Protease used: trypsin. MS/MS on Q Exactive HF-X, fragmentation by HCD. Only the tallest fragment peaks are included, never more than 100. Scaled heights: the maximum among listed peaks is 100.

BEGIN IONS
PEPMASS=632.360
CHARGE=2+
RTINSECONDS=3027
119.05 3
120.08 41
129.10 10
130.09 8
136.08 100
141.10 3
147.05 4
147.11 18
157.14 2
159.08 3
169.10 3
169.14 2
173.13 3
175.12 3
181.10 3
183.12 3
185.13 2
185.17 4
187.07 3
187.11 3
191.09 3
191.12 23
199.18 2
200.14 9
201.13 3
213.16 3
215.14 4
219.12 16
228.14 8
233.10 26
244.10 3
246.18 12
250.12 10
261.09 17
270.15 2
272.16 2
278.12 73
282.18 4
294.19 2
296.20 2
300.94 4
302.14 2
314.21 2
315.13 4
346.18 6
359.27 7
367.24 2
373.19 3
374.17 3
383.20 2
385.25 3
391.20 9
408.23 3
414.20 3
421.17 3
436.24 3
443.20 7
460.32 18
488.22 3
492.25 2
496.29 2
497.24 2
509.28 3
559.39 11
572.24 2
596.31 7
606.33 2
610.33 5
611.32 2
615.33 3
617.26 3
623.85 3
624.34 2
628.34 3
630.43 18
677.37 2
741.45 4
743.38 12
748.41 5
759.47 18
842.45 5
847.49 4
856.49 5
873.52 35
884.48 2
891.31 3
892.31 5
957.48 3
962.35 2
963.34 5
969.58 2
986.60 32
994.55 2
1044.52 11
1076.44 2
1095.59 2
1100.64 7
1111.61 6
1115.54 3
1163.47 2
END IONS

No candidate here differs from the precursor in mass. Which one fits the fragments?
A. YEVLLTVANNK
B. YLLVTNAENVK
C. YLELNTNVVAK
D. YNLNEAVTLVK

Best fit: D
Matched b and y ions: 2 for A, 3 for B, 2 for C and 12 for D.

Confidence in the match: almost certain
Peak labels: 147.11 (y(1)) | 246.18 (y(2)) | 359.27 (y(3)) | 460.32 (y(4)) | 559.39 (y(5)) | 630.43 (y(6)) | 759.47 (y(7)) | 873.52 (y(8)) | 986.60 (y(9)) | 1100.64 (y(10)) | 278.12 (b(2)) | 391.20 (b(3)) | 129.10 (y(1)-H2O) | 130.09 (y(1)-NH3) | 856.49 (y(8)-NH3) | 969.58 (y(9)-NH3) | 261.09 (b(2)-NH3) | 374.17 (b(3)-NH3) | 488.22 (b(4)-NH3) | 617.26 (b(5)-NH3) | 250.12 (a(2)) | 623.85 (parent-NH3 2+) | 173.13 (int(VT-CO)) | 183.12 (int(VT-H2O)) | 185.17 (int(LV-CO)) | 200.14 (int(NL-CO)) | 201.13 (int(VT)) | 213.16 (int(LV)) | 215.14 (int(TL)) | 228.14 (int(NL)) | 244.10 (int(NE)) | 272.16 (int(AVT)) | 296.20 (int(VTL-H2O)) | 314.21 (int(VTL)) | 315.13 (int(NEA)) | 385.25 (int(AVTL)) | 414.20 (int(NEAV)) | 136.08 (immonium Y)